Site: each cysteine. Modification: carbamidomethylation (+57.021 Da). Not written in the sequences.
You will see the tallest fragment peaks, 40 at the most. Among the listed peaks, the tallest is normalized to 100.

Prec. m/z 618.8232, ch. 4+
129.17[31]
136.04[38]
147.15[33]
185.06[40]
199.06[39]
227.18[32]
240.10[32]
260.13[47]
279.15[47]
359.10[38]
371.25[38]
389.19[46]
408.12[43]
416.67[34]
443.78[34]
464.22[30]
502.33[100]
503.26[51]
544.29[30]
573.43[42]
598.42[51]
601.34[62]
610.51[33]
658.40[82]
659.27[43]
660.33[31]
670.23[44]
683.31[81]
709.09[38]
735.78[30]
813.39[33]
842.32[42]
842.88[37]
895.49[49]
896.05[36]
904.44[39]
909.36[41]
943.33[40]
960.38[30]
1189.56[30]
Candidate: DNEKPVPEVFKDAVDMGVLELK, 99%
Modified residues: none | Calculated mass: 2471.2618 Da | Precursor error: +0.8 ppm | Cleavages seen: 13 of 21 | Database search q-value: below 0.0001 | Source protein: Na-Ca exchanger/integrin-beta4 (Tery_1772, Q114P2) | Stretches of unproven order: D1-E3, K4-V6, P7-E8, V9-K11, D12-A13
Marked peaks: 147.15 = y1+ | 260.13 = y2+ | 359.10 = b3+ | 389.19 = y3+ | 502.33 = y4+ | 601.34 = y5+ | 658.40 = y6+ | 659.27 = y6+ M+1 | 683.31 = b6+ | 735.78 = b13++ | 842.32 = b15++ | 895.49 = y16++ | 904.44 = y8+ | 909.36 = b8+ | 1189.56 = y11+

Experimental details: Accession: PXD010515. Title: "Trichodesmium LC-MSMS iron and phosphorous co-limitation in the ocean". Organism: Trichodesmium erythraeum IMS101. The sample: strain: IMS101. The proteins underwent trypsin digestion. The peptides were measured on Orbitrap Fusion. Fragments were measured at unit resolution, so match them within 0.5 m/z.